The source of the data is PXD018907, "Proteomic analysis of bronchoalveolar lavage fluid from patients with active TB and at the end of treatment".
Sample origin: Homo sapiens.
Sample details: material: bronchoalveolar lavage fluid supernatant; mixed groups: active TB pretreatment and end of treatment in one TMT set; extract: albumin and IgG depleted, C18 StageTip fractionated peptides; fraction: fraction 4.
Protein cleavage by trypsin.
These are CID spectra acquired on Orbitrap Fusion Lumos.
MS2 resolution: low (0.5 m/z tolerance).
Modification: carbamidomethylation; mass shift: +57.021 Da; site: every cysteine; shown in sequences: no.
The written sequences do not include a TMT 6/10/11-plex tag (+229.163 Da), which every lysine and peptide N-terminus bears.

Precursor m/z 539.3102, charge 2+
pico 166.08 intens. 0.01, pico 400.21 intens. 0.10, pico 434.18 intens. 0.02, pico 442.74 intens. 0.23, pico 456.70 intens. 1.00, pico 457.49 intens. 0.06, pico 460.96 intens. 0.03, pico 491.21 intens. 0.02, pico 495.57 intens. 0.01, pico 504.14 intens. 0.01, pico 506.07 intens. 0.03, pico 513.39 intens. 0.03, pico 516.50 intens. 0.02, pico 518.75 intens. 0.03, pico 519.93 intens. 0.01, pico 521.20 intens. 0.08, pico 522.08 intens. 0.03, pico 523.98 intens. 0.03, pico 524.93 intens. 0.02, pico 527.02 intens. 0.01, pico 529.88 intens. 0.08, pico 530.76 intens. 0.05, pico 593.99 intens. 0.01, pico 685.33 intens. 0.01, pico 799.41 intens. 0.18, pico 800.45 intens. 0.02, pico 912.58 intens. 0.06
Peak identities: [(166.08, "y1"), (521.20, "y4"), (522.08, "y4+i"), (685.33, "b4"), (799.41, "b5"), (800.45, "b5+i"), (912.58, "b6")]
Rank 1: LVDQNIF
Match confidence: confident
Mass error: -1.0 ppm
Bond coverage: 4 of 6
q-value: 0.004
Protein's organism: Homo sapiens
Termini: one end was not made by the enzyme